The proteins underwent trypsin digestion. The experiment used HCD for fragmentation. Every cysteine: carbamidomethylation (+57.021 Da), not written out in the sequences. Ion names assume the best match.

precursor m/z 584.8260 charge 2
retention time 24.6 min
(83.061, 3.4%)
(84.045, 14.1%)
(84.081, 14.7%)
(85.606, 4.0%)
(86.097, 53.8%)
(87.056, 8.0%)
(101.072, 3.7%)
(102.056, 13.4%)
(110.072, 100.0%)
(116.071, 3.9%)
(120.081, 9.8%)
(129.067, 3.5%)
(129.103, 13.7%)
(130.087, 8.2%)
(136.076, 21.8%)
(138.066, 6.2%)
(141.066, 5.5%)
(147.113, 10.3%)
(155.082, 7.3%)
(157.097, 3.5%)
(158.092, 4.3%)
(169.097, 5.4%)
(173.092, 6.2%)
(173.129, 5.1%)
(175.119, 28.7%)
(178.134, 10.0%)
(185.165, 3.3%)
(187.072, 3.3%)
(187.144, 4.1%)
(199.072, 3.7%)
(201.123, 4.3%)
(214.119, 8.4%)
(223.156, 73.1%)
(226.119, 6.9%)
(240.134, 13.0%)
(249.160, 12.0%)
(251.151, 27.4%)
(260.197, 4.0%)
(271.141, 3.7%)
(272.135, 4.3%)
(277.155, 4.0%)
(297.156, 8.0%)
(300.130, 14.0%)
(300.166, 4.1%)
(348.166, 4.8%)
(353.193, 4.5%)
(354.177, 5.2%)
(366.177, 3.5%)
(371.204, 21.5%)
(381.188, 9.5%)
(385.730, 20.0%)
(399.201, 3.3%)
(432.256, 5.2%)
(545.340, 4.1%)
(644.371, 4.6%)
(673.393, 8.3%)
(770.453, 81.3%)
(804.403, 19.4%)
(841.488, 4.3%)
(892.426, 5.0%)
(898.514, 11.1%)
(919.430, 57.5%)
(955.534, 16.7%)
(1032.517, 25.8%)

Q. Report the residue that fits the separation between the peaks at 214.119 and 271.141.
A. Measured gap 57.022 versus residue mass 57.021: a match to glycine (G).

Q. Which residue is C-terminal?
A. R, arginine.

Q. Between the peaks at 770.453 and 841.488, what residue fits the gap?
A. The difference is 71.035, which corresponds to alanine (A), residue mass 71.037.

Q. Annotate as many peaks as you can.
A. 86.097 imm L/I, 87.056 a2, 158.092 y1-NH3, 175.119 y1, 214.119 b3, 226.119 int. GAP, 271.141 b4, 297.156 int. APGA, 371.204 a6, 381.188 b6-H2O, 385.730 y8 2+, 399.201 b6, 432.256 y4, 545.340 y5, 673.393 y7, 770.453 y8, 841.488 y9, 898.514 y10, 955.534 y11

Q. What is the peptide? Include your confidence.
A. GGVGGAPGAIGTVR
Assignment confidence: firm, 99%
Likely interfering peptide: HIDCGLGLER, 2+, precursor 585.29. Ions: 251.151 b2, 366.177 b3, 644.371 y6, 804.403 y7, 919.430 y8, 1032.517 y9